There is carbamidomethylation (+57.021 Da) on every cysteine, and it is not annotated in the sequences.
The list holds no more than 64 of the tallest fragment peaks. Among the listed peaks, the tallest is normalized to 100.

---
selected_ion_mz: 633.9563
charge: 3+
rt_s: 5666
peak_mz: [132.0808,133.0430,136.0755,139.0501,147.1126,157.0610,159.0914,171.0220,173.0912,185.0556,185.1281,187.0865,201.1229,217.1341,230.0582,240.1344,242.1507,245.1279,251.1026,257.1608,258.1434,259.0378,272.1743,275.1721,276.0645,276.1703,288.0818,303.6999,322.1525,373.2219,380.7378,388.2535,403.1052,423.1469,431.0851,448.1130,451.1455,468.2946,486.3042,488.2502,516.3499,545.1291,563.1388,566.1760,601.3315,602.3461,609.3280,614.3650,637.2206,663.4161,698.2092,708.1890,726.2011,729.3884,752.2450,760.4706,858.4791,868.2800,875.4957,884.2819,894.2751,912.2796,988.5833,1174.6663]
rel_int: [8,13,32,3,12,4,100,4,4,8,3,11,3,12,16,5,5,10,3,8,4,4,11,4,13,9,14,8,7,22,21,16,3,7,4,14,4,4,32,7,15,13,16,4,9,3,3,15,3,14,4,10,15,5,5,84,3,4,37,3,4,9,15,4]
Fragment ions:
y1 147.1126
y2 275.1721
y3 388.2535
y4 516.3499
y5 663.4161
y6 760.4706
y6²⁺ 380.7378
y7 875.4957
y8 988.5833
y9 1174.6663
b2 276.0645
b4 448.1130
b5 563.1388
b6 726.2011
b7 912.2796
y2-H2O 257.1608
y2-NH3 258.1434
y7-NH3 858.4791
b5-H2O 545.1291
b6-H2O 708.1890
b7-H2O 894.2751
a1 133.0430
a6 698.2092
a7 884.2819
internal-PF-CO 217.1341
internal-LQ 242.1507
internal-PF 245.1279
internal-FK 276.1703
internal-DGD 288.0818
internal-PFK 373.2219
internal-GDDY 451.1455
internal-PFKL 486.3042
internal-DPFK 488.2502
internal-PFKLQ 614.3650
immonium Y 136.0755
immonium W 159.0914
Sequences that fit:
#1 CDGDDYWIDPFKLQK, confident, 99%
PTMs: only the fixed ones; Molecular formula: C86H122N20O27S; Calculated monoisotopic mass: 1898.8509 Da; Bonds covered: 12 of 14; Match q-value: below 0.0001; Residues whose order the peaks leave open: C1-D2, G3-D4

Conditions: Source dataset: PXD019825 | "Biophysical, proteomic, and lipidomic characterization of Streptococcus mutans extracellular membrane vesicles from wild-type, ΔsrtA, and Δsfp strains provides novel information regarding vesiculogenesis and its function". This sample is of Streptococcus mutans serotype C origin. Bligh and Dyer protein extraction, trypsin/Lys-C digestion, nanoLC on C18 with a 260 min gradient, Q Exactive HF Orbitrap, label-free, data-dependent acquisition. The sample: material: cytoplasmic membrane; medium: Terleckyj defined medium; genotype: srtA deletion. Peptides were produced with trypsin as the protease. Instrument used: Q Exactive HF.